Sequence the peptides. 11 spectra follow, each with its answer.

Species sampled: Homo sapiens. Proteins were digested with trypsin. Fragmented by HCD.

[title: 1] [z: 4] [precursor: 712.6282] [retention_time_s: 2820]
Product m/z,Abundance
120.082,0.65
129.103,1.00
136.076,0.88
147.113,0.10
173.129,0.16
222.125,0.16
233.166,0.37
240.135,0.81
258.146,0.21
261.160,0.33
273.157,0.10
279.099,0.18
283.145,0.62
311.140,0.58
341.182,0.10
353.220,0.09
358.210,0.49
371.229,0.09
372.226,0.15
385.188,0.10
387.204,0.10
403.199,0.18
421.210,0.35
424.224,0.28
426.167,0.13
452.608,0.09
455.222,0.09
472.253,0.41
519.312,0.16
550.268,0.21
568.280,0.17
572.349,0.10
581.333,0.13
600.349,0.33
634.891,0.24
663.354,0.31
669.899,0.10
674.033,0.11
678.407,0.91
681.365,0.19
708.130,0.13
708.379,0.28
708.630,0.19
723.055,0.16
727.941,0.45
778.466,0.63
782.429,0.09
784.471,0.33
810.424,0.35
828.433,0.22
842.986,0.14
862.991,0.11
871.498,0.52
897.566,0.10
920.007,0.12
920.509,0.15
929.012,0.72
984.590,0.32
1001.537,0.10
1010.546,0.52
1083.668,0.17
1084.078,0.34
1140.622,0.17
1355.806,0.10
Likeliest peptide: EKYFLFYDGETVSGKVSLALKNPNK (prob. 99%)
Peaks accounted for: y1 at 147.113, y2 at 261.160, y3 at 358.210, y4 at 472.253, y5 at 600.349, y7 at 784.471, y9 at 984.590, y12^2 at 634.891, y13 at 1355.806, y13^2 at 678.407, y13^3 at 452.608, y14^2 at 727.941, y15^2 at 778.466, y15^3 at 519.312, y16^2 at 842.986, y17^2 at 871.498, y17^3 at 581.333, y18^2 at 929.012, y19^2 at 1010.546, y19^3 at 674.033, y20^2 at 1084.078, y20^3 at 723.055, y21^2 at 1140.622, b2 at 258.146, b3 at 421.210, b4 at 568.280, b5 at 681.365, b5^2 at 341.182, b6 at 828.433, y1-H2O at 129.103, y4-NH3 at 455.222, y13-NH3^2 at 669.899, y17-NH3^2 at 862.991, y18-H2O^2 at 920.007, y19-H2O^2 at 1001.537, b2-H2O at 240.135, b3-H2O at 403.199, b4-H2O at 550.268, b5-H2O at 663.354, b6-H2O at 810.424, parent-H2O^4 at 708.130, parent-NH3^4 at 708.379, internal-SGK at 273.157, internal-YD at 279.099, internal-YF-CO at 283.145, internal-YF at 311.140, internal-VSLA at 371.229, internal-VSGK at 372.226, internal-YFL at 424.224, internal-FYD at 426.167, imm. F at 120.082, imm. Y at 136.076, parent-NH3^4 M+1 at 708.630, y18-H2O^2 M+1 at 920.509

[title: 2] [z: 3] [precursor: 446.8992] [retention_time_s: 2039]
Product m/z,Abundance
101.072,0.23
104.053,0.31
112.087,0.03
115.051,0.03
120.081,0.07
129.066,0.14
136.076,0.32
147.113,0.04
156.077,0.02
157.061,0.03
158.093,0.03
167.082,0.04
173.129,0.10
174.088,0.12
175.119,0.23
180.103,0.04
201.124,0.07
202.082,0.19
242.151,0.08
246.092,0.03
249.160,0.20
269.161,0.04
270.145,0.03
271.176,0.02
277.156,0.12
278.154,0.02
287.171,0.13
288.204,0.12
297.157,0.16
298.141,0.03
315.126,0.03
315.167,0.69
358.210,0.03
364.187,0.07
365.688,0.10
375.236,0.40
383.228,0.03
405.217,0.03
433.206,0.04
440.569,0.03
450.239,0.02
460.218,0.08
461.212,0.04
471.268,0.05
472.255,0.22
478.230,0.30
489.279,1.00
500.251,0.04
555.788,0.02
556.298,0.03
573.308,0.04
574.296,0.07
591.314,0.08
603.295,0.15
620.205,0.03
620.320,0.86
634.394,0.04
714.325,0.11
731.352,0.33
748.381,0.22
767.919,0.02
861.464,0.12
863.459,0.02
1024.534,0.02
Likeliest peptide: NSLYLQMNSLR (prob. 95%)
Peaks accounted for: y1 at 175.119, y2 at 288.204, y3 at 375.236, y4 at 489.279, y5 at 620.320, y6 at 748.381, y7 at 861.464, y8 at 1024.534, b2 at 202.082, b3 at 315.167, b4 at 478.230, b5 at 591.314, y1-NH3 at 158.093, y2-NH3 at 271.176, y3-NH3 at 358.210, y4-H2O at 471.268, y4-NH3 at 472.255, y5-NH3 at 603.295, y6-NH3 at 731.352, y6-H2O^2 at 365.688, b3-H2O at 297.157, b3-NH3 at 298.141, b4-H2O at 460.218, b5-H2O at 573.308, a2 at 174.088, a3 at 287.171, a4 at 450.239, internal-SL-CO at 173.129, internal-SL at 201.124, internal-LQ at 242.151, internal-MN at 246.092, internal-LY-CO at 249.160, internal-LY at 277.156, internal-SLY at 364.187, internal-YLQ at 405.217, imm. Q at 101.072, imm. M at 104.053, imm. R-NH3 at 112.087, imm. Y at 136.076

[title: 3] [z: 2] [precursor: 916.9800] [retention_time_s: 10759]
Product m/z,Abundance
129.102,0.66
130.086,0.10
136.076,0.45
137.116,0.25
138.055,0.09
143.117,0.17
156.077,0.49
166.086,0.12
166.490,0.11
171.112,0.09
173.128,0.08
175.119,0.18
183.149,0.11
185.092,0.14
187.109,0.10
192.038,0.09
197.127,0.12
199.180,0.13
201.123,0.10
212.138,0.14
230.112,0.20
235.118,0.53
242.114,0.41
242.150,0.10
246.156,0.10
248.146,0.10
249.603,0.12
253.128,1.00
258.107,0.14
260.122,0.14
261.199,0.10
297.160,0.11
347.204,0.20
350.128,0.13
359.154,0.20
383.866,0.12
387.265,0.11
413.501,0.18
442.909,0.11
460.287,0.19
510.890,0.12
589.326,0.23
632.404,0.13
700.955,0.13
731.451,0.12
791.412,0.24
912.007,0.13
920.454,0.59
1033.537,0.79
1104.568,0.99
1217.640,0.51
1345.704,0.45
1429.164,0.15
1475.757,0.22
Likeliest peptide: KTQEQLALEMAELTAR with an M+1 precursor (prob. 85%)
Peaks accounted for: y1 at 175.119, y2 at 246.156, y3 at 347.204, y4 at 460.287, y5 at 589.326, y7 at 791.412, y8 at 920.454, y9 at 1033.537, y10 at 1104.568, y11 at 1217.640, y12 at 1345.704, b2-H2O at 212.138, internal-TQE at 359.154

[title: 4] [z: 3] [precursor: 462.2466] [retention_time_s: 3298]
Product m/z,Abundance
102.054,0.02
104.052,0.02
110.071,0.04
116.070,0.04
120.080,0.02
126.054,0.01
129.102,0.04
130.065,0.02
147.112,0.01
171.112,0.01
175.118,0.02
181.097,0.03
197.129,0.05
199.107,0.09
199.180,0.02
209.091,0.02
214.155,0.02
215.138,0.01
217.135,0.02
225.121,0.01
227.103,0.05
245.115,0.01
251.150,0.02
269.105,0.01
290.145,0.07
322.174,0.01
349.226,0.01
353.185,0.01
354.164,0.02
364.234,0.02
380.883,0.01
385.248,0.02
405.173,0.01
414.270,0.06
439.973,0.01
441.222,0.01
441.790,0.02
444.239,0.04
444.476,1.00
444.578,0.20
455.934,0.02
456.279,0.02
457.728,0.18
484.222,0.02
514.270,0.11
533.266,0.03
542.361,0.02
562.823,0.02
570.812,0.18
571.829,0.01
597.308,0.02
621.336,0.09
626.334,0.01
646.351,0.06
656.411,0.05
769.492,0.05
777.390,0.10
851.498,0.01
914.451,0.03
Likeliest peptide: (+42.01)-TTLLHMLKDDR (prob. 99%)
Peaks accounted for: y1 at 175.118, y2 at 290.145, y3 at 405.173, y4 at 533.266, y5 at 646.351, y6 at 777.390, y7 at 914.451, y7^2 at 457.728, y8^2 at 514.270, y9^2 at 570.812, y10^2 at 621.336, b2 at 245.115, b2-H2O at 227.103, a1 at 116.070, internal-LLH at 364.234, imm. M at 104.052, imm. H at 110.071

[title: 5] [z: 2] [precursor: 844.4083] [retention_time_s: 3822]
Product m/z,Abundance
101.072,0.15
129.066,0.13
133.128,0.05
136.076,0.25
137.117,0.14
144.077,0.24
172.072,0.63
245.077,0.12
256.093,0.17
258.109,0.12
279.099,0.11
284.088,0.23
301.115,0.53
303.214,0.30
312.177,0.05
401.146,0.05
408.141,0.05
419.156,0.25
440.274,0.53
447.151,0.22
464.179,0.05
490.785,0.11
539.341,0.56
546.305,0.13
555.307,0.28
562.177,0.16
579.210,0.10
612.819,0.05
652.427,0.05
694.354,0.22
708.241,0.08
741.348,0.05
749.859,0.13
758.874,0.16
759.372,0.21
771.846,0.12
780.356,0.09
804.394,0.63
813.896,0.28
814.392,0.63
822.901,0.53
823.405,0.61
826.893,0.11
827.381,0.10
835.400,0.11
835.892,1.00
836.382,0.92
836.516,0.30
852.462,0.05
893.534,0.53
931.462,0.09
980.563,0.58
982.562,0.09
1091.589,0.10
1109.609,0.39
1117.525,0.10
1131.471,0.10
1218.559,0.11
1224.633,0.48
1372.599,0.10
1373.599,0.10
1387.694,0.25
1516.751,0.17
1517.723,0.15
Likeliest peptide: (+43.01)-QEYDESGPSIVHRK (prob. 99%)
Peaks accounted for: y2 at 303.214, y3 at 440.274, y4 at 539.341, y5 at 652.427, y7 at 836.516, y8 at 893.534, y9 at 980.563, y9^2 at 490.785, y10 at 1109.609, y10^2 at 555.307, y11 at 1224.633, y11^2 at 612.819, y12 at 1387.694, y12^2 at 694.354, y13 at 1516.751, y13^2 at 758.874, b1 at 172.072, b2 at 301.115, b3 at 464.179, b4 at 579.210, b5 at 708.241, y10-H2O at 1091.589, y10-H2O^2 at 546.305, b2-NH3 at 284.088, b3-NH3 at 447.151, b4-NH3 at 562.177, b10-H2O at 1131.471, a1 at 144.077, parent-H2O^2 at 835.400, parent-NH3^2 at 835.892, internal-DE at 245.077, internal-YD at 279.099, internal-EYD at 408.141, imm. Q at 101.072, imm. Y at 136.076, y13^2 M+1 at 759.372

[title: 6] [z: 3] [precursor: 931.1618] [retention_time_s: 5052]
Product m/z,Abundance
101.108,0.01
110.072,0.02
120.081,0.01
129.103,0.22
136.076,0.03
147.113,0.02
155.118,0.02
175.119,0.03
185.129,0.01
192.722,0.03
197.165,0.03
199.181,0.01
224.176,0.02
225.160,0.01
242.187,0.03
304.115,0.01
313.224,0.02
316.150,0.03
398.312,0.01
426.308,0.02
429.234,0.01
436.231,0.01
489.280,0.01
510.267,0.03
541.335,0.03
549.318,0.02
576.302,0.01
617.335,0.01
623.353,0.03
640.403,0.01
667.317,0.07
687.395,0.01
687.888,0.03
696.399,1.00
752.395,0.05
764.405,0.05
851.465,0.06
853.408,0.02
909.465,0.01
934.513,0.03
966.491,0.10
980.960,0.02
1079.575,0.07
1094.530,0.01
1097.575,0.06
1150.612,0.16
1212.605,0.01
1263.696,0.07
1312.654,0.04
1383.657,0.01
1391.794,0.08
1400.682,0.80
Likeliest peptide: HLREYQDLLNVKMALDVEIATYR with an M+1 precursor (prob. 90%)
Peaks accounted for: y1 at 175.119, y4 at 510.267, y5 at 623.353, y6 at 752.395, y7 at 851.465, y8 at 966.491, y9 at 1079.575, y10 at 1150.612, b9-NH3^2 at 576.302, imm. K at 101.108, imm. H at 110.072, imm. Y at 136.076

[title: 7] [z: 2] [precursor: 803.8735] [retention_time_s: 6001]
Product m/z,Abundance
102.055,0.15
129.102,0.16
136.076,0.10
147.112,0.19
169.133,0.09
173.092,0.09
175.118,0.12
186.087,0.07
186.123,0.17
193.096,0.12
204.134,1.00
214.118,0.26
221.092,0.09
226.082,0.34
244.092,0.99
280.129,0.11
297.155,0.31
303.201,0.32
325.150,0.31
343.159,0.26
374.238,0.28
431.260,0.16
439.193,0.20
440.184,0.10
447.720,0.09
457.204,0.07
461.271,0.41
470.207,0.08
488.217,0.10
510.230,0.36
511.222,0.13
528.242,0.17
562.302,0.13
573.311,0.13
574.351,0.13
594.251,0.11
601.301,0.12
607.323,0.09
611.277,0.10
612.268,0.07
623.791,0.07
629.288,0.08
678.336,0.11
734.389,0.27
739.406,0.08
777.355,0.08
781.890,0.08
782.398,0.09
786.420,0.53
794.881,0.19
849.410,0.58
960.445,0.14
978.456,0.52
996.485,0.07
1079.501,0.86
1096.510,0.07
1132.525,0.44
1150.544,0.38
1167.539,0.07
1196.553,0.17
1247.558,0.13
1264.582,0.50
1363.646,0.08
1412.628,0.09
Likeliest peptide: ENVNATEN(+0.98)C(+57.02)ISAVGK (prob. 99%)
Peaks accounted for: y1 at 147.112, y2 at 204.134, y3 at 303.201, y4 at 374.238, y5 at 461.271, y6 at 574.351, y7 at 734.389, y8 at 849.410, y9 at 978.456, y10 at 1079.501, y11 at 1150.544, y12 at 1264.582, y13 at 1363.646, b2 at 244.092, b3 at 343.159, b4 at 457.204, b5 at 528.242, b6 at 629.288, y1-H2O at 129.102, y2-H2O at 186.123, y9-H2O at 960.445, y11-H2O at 1132.525, y12-NH3 at 1247.558, y12-H2O^2 at 623.791, b2-H2O at 226.082, b3-H2O at 325.150, b4-H2O at 439.193, b5-H2O at 510.230, b6-H2O at 611.277, b6-NH3 at 612.268, a1 at 102.055, internal-AT at 173.092, internal-NA at 186.087, internal-NV at 214.118

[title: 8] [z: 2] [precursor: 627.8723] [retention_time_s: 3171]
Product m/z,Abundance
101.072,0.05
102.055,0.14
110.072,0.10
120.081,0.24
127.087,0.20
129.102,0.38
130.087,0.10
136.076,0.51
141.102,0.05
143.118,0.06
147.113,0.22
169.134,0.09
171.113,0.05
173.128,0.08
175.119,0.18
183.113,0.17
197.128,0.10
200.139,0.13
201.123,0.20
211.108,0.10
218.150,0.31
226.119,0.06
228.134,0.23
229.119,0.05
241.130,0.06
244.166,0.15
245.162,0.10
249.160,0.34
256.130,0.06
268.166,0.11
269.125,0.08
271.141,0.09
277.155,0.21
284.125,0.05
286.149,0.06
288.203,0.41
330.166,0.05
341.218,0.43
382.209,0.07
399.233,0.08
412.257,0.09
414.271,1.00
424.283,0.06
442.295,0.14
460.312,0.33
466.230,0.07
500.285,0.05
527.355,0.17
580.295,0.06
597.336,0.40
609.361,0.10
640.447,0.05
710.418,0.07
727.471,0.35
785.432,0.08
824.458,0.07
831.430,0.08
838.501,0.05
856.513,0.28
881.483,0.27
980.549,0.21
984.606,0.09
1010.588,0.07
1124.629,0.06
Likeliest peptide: (+43.01)-INKESLLPVAK (prob. 95%); else INK(+43.01)ESLLPVAK (prob. 5%)
The doubt is over which residue is modified.
Peaks accounted for (top candidate): y1 at 147.113, y2 at 218.150, y4 at 414.271, y5 at 527.355, y7 at 727.471, y8 at 856.513, y9 at 984.606, b2 at 271.141, b3 at 399.233, y1-NH3 at 130.087, y2-H2O at 200.139, y2-NH3 at 201.123, y8-H2O at 838.501, b3-NH3 at 382.209, b7-NH3 at 824.458, a1 at 129.102, internal-PVA at 268.166, internal-ESL at 330.166, imm. E at 102.055

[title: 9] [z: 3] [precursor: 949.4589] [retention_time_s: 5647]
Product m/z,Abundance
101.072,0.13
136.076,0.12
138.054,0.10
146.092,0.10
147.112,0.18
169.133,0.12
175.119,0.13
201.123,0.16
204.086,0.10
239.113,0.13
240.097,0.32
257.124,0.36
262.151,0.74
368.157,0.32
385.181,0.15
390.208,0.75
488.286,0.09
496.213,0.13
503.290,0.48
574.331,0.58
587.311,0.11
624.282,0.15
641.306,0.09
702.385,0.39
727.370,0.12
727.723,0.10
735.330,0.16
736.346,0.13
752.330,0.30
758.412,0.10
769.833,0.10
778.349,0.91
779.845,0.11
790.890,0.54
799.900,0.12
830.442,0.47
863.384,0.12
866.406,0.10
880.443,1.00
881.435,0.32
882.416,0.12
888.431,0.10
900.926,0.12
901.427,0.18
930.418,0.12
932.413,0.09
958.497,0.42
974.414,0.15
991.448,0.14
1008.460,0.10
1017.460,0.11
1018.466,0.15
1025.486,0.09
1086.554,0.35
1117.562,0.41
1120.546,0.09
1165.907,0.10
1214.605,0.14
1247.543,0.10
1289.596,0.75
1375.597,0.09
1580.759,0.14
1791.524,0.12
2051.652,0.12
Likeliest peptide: LSYDQQQQQQQQQQQQQQALQSR with an M+1 precursor (prob. 90%)
Peaks accounted for: y1 at 175.119, y2 at 262.151, y3 at 390.208, y4 at 503.290, y5 at 574.331, y6 at 702.385, y7 at 830.442, y8 at 958.497, y9 at 1086.554, y10 at 1214.605, y13^2 at 799.900, y21^3 at 882.416, b2 at 201.123, b6 at 735.330, b7 at 863.384, b8 at 991.448, b10 at 1247.543, b11 at 1375.597, y12-NH3^2 at 727.370, y13-H2O at 1580.759, y13-H2O^2 at 790.890, b8-NH3 at 974.414, internal-QQ at 257.124, internal-QQQ at 385.181, imm. Q at 101.072, imm. Y at 136.076

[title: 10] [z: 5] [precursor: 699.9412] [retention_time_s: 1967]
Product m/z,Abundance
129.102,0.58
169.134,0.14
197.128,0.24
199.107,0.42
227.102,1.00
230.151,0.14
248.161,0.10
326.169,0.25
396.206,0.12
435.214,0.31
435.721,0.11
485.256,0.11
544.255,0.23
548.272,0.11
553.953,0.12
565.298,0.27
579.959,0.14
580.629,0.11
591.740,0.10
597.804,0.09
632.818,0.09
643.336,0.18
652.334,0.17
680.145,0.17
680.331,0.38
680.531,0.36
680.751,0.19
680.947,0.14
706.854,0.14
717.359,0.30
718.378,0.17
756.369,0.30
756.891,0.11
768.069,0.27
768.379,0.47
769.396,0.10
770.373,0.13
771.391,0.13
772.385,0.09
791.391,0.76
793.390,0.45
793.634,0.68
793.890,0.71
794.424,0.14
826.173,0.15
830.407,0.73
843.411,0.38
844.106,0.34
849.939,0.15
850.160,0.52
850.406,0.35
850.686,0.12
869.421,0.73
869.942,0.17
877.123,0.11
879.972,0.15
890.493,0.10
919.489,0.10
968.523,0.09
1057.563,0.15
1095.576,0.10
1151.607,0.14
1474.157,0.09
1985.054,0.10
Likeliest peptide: VPEPGC(+57.02)TKVPEPGC(+57.02)TKVPEPGC(+57.02)TKVPEPGYTK (prob. 90%)
Peaks accounted for: y2 at 248.161, y5 at 565.298, y7 at 791.391, y7^2 at 396.206, y13^2 at 717.359, y15^2 at 830.407, y23^3 at 843.411, b2 at 197.128, b3 at 326.169, b8 at 869.421, b8^2 at 435.214, y1-H2O at 129.102, y2-H2O at 230.151, y5-NH3 at 548.272, a2 at 169.134, internal-PGC(+57.02)TK at 544.255

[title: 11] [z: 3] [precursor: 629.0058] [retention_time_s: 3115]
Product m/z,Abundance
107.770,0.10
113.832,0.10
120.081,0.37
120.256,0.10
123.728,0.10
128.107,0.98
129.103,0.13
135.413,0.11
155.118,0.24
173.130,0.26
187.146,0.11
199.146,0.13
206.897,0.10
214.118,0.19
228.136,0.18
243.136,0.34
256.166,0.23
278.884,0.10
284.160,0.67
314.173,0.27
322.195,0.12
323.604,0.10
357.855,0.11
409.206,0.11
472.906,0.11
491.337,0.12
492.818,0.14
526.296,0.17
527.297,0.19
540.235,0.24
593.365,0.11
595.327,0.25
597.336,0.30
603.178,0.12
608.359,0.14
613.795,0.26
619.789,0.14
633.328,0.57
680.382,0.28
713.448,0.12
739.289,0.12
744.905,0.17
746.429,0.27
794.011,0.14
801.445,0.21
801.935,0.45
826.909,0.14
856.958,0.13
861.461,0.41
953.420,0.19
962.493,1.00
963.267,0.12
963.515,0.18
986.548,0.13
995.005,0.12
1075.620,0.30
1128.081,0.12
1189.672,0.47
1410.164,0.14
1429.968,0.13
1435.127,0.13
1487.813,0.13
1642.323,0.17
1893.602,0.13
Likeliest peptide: (+42.01)-LQLEAVNITDLSENRK (prob. 90%)
Peaks accounted for: y5 at 633.328, y6 at 746.429, y7 at 861.461, y8 at 962.493, y10^2 at 595.327, y12^2 at 680.382, y13^2 at 744.905, y14^2 at 801.445, b2 at 284.160, b4 at 526.296, b5 at 597.336, y1-H2O at 129.103, y15-NH3^2 at 856.958, a1 at 128.107, a2 at 256.166, internal-LEA at 314.173